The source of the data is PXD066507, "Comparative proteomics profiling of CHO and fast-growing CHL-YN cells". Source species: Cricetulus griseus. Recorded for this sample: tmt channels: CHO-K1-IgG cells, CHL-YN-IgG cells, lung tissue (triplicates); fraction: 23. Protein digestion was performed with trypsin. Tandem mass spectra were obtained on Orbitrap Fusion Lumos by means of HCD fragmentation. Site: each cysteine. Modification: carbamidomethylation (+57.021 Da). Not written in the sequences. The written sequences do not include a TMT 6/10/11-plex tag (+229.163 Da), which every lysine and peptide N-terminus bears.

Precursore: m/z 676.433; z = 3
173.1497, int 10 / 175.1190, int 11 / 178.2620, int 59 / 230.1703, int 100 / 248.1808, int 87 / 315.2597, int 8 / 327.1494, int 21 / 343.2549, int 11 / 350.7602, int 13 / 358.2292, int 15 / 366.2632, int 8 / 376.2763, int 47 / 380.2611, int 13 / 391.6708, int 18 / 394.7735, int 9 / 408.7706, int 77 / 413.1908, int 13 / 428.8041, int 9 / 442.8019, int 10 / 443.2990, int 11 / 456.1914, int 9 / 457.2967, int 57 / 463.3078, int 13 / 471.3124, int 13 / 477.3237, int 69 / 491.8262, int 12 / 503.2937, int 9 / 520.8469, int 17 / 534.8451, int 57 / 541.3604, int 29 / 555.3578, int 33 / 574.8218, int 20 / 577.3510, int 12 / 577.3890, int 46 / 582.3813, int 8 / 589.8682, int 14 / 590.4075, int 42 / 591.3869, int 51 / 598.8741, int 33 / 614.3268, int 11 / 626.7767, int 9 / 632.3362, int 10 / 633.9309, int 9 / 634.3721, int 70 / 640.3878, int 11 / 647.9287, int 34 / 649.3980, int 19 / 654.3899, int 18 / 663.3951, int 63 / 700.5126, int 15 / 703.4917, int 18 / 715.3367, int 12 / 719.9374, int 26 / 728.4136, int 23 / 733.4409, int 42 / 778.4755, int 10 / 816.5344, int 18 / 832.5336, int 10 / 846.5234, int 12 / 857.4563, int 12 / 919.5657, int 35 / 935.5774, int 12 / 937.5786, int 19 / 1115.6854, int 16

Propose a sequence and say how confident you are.
IKPSPSLLVGNSK (99%)

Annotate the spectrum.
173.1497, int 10 ? / 175.1190, int 11 ? / 178.2620, int 59 ? / 230.1703, int 100 intact tag / 248.1808, int 87 ? / 315.2597, int 8 a1 / 327.1494, int 21 ? / 343.2549, int 11 b1 / 350.7602, int 13 b2++ / 358.2292, int 15 ? / 366.2632, int 8 ? / 376.2763, int 47 y1 / 380.2611, int 13 ? / 391.6708, int 18 ? / 394.7735, int 9 ? / 408.7706, int 77 ? / 413.1908, int 13 ? / 428.8041, int 9 ? / 442.8019, int 10 b4++ / 443.2990, int 11 b4++ iso1 / 456.1914, int 9 ? / 457.2967, int 57 ? / 463.3078, int 13 y2 / 471.3124, int 13 ? / 477.3237, int 69 ? / 491.8262, int 12 ? / 503.2937, int 9 ? / 520.8469, int 17 ? / 534.8451, int 57 b6++ / 541.3604, int 29 ? / 555.3578, int 33 ? / 574.8218, int 20 ? / 577.3510, int 12 y3 / 577.3890, int 46 ? / 582.3813, int 8 b7-H2O++ / 589.8682, int 14 ? / 590.4075, int 42 ? / 591.3869, int 51 b7++ / 598.8741, int 33 ? / 614.3268, int 11 ? / 626.7767, int 9 ? / 632.3362, int 10 ? / 633.9309, int 9 ? / 634.3721, int 70 y4 / 640.3878, int 11 ? / 647.9287, int 34 b8++ / 649.3980, int 19 ? / 654.3899, int 18 ? / 663.3951, int 63 ? / 700.5126, int 15 b2 / 703.4917, int 18 ? / 715.3367, int 12 ? / 719.9374, int 26 ? / 728.4136, int 23 ? / 733.4409, int 42 y5 / 778.4755, int 10 ? / 816.5344, int 18 ? / 832.5336, int 10 ? / 846.5234, int 12 y6 / 857.4563, int 12 ? / 919.5657, int 35 ? / 935.5774, int 12 ? / 937.5786, int 19 ? / 1115.6854, int 16 ?

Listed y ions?
y1, y2, y3, y4, y5 and y6.

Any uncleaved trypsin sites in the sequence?
Count: 0.

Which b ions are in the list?
b1, b2, b4, b6, b7 and b8.